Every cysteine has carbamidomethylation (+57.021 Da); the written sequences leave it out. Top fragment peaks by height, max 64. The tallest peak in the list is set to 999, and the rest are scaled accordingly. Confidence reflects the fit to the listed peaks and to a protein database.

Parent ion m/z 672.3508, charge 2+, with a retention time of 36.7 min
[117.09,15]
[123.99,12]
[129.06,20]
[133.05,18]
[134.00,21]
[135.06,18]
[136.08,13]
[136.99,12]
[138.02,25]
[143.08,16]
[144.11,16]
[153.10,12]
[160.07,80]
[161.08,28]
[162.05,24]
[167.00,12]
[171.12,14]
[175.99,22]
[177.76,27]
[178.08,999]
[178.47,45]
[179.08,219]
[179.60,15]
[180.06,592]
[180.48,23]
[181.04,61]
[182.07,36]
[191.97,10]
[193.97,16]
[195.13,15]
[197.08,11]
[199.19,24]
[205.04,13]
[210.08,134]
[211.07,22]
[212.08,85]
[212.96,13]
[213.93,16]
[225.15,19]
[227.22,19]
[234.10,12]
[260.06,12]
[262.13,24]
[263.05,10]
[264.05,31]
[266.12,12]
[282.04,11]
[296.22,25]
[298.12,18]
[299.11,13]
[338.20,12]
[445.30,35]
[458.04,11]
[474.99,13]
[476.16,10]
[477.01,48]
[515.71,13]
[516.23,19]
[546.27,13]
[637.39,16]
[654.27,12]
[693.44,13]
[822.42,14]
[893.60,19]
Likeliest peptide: LLSHAEFTPNSK
Probability: 90%
Close rivals: none in contention
Calculated monoisotopic mass: 1342.6881 Da
Error: -0.8 ppm
Bond coverage: 1 of 11
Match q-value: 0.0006
Cleavage: one end was not made by the enzyme
Annotation:
210.08,b2-NH3
445.30,y4
296.22,b3-H2O
199.19,a2
129.06,y1-H2O

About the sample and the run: Enzyme: trypsin. Peptide fragmentation: HCD. Fragment tolerance: 0.5 m/z.